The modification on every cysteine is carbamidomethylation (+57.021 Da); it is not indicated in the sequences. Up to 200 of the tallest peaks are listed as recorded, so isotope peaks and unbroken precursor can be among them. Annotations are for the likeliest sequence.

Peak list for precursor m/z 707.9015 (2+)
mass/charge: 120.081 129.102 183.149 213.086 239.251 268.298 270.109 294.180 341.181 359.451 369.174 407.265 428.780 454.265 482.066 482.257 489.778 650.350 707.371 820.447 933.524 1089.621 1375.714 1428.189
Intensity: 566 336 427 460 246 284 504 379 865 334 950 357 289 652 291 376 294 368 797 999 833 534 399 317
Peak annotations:
mz,ion
294.180,y2
407.265,y3
650.350,y6
820.447,y8
933.524,y9
1089.621,y11
482.257,b5
129.102,y1-H2O
183.149,a2
454.265,a5
213.086,int. PD
270.109,int. PDG
369.174,int. PDGV
120.081,imm(F)
Interpretation: LPDGVIGIAGDLFK [0.90]
Molecular formula: C66H107N15O19 | Error: +1.2 ppm | Backbone bonds with an ion: 6 of 13 | Order taken from the database: L1-D3, G4-V5, G7-I8, A9-D11, F13-K14

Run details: Digestion: trypsin. Which instrument and fragmentation? Q Exactive and HCD.